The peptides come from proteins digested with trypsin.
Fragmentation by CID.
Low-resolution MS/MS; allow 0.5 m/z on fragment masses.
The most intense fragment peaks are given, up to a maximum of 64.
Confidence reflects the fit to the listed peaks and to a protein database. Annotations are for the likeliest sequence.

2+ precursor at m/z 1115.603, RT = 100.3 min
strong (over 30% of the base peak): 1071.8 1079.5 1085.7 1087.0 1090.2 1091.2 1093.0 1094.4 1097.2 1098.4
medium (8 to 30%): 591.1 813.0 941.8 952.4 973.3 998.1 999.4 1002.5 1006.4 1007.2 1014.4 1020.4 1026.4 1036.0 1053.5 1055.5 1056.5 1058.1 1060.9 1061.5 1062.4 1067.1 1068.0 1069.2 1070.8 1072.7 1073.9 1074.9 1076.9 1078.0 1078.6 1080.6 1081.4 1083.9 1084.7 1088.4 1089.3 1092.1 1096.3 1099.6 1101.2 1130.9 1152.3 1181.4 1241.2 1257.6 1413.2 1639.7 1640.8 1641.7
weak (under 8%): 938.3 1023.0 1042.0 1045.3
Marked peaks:
m/z 1071.8: y11
m/z 1257.6: y13
m/z 1639.7: y17
m/z 1640.8: y17 isotope
m/z 591.1: b5
m/z 1072.7: y11 isotope
m/z 973.3: b9
m/z 1053.5: y11-H2O
Hits: {"QLDYAPATISVLEEIVGAVGGK": "possible", "FGQVNPVGVGNTSKRVVGTDAK": "unlikely"}
More than one sequence is compatible with the scan.
Measured neutral mass: 2229.191 Da